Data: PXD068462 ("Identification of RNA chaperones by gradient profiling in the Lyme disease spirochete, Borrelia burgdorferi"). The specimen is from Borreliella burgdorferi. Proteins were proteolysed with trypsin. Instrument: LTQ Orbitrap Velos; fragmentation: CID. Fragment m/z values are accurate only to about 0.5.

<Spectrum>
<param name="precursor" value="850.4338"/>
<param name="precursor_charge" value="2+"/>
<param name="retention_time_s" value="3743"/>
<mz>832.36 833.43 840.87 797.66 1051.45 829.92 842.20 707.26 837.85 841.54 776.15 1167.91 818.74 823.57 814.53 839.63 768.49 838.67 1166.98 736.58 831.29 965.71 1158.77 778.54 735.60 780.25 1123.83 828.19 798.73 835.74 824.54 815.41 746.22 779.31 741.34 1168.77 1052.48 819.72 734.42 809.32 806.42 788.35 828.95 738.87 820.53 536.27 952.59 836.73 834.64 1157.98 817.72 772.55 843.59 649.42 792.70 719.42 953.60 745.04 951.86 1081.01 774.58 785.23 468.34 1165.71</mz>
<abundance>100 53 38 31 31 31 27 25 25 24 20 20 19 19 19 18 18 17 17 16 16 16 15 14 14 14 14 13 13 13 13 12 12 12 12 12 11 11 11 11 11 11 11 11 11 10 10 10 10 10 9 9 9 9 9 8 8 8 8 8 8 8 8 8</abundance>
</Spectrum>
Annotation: 1051.45 [y10] | 785.23 [y14++] | 536.27 [b4] | 649.42 [b5 +L] | 719.42 [b6-NH3 or y7-NH3] | 736.58 [b6 or y7] | 841.54 [p-H2O++] | 1052.48 [y10 isotope]
Rank 1: MKYILSIDQGTTSSR
Confidence: fairly high, 90%
Elemental formula: C72H122N20O25S; Calculated mass: 1698.8611 Da; Precursor mass error: -4.7 ppm; Explained intensity: 11%; Cleavages seen: 3 of 14; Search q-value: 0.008; From protein: Glycerol kinase (glpK, O51257); Location: 1-15